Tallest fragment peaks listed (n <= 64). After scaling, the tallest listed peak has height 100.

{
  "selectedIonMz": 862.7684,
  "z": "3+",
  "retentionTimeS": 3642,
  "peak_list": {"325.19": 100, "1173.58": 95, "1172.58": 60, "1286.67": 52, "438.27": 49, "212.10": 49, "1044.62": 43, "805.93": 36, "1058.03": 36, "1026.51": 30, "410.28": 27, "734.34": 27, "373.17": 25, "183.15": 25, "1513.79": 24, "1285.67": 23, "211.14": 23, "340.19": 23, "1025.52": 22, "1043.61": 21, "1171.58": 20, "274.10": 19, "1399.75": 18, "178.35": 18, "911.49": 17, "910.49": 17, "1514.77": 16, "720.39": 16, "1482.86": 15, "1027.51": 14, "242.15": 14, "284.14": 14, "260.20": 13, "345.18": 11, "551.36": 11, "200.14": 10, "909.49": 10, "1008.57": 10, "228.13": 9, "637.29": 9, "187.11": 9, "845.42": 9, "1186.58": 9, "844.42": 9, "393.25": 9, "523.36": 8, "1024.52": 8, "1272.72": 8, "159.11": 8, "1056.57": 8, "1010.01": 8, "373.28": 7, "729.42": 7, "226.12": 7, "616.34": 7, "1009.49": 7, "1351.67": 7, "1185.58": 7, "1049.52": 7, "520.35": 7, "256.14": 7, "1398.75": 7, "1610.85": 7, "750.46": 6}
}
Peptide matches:
1. VSGEVPWFGIEQEYTLLQQNVK with a sodium ion in place of a proton (+21.982 Da); the site is not settled: possible, 40%
Precursor neutral mass: 2585.283 Da
Peak annotations:
m/z 616.34: y(5)
m/z 729.42: y(6)
m/z 1514.77: y(12)
m/z 1009.49: y(16)²⁺
m/z 1058.03: y(17)²⁺
m/z 187.11: b(2)
m/z 373.17: b(4)
m/z 1049.52: y(17)-NH3²⁺
m/z 226.12: b(3)-H2O
m/z 159.11: a(2)
m/z 345.18: a(4)

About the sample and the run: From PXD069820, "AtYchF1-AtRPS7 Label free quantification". Source species: Arabidopsis thaliana. The sample: material: whole seedlings; time: 11 days old. Protease for the digest: trypsin. For these measurements the instrument was Orbitrap Fusion Lumos and fragmentation was done by HCD.